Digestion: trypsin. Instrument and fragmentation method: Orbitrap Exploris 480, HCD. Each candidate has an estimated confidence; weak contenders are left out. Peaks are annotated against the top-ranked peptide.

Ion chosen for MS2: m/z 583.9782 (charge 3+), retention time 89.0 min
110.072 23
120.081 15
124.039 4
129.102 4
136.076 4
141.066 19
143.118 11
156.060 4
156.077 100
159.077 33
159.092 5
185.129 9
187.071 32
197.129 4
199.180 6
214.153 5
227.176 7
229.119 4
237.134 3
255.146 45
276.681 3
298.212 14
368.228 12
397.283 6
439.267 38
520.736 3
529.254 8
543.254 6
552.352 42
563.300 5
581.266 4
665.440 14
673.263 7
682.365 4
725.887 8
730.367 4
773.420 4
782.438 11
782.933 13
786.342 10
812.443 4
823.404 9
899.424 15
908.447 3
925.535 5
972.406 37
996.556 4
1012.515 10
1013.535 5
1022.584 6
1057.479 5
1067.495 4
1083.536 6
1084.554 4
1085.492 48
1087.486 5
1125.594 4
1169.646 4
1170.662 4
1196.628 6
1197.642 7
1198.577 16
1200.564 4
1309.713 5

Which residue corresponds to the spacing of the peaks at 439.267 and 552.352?
The difference is 113.085, which corresponds to leucine or isoleucine (L/I), residue mass 113.084.

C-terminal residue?
It is histidine (H).

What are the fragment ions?
110.072 immonium H; 120.081 immonium F; 156.077 y(1); 159.077 a(2); 185.129 int LA; 187.071 b(2); 199.180 int LL-CO; 227.176 int LL; 229.119 int DL; 237.134 y(2)-H2O; 255.146 y(2); 276.681 y(5)^2+; 298.212 int LLA; 368.228 y(3); 397.283 int LAIV; 439.267 y(4); 543.254 b(10)^2+; 552.352 y(5); 581.266 b(6); 665.440 y(6); 682.365 y(12)^2+; 725.887 y(13)^2+; 773.420 y(14)-H2O^2+; 782.438 y(14)^2+; 782.933 y(14)^2+ 13C; 972.406 b(9); 1022.584 y(9); 1067.495 b(10)-H2O; 1085.492 b(10); 1169.646 y(10); 1198.577 b(11)

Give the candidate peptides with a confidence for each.
GELSGHFEDLLLAIVH
Match probability: 0.99